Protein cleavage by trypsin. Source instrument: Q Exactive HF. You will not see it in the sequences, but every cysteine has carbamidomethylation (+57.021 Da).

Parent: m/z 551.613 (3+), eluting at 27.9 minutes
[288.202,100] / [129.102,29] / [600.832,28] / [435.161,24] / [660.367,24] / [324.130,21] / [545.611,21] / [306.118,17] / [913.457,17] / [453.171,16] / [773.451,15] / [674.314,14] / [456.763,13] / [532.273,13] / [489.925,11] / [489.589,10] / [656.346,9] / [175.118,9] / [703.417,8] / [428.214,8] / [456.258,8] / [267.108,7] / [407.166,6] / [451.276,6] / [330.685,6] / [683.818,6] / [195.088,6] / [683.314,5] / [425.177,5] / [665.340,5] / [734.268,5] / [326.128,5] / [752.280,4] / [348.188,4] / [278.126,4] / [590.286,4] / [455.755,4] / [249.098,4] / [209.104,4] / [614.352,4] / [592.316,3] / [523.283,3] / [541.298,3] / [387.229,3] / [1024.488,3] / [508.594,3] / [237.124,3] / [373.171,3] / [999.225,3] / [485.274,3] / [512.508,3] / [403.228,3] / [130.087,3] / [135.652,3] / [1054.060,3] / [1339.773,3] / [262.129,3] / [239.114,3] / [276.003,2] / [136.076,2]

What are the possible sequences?
EGHEPSDKLKEDIR [confident, 98%]

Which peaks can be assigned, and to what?
y2 at 288.202, y10^2 at 600.832, b4-H2O at 435.161, y5 at 660.367, b3 at 324.130, precursor-H2O^3 at 545.611, b3-H2O at 306.118, b4 at 453.171, y6 at 773.451, b12-H2O^2 at 674.314, y4 at 532.273, y12^3 isotope at 489.925, y12^3 at 489.589, y11-H2O^2 at 656.346, y1 at 175.118, int PSDK at 428.214, int HE at 267.108, y7^2 at 451.276, y5^2 at 330.685, b12^2 isotope at 683.818, int GH at 195.088, b12^2 at 683.314, a4 at 425.177, b7-H2O at 734.268, b7 at 752.280, int HE-H2O at 249.098, y10-NH3^2 at 592.316, int PSDKL at 541.298, y6^2 at 387.229, y13^3 at 508.594, int KED at 373.171, y3 at 403.228, int HE-CO at 239.114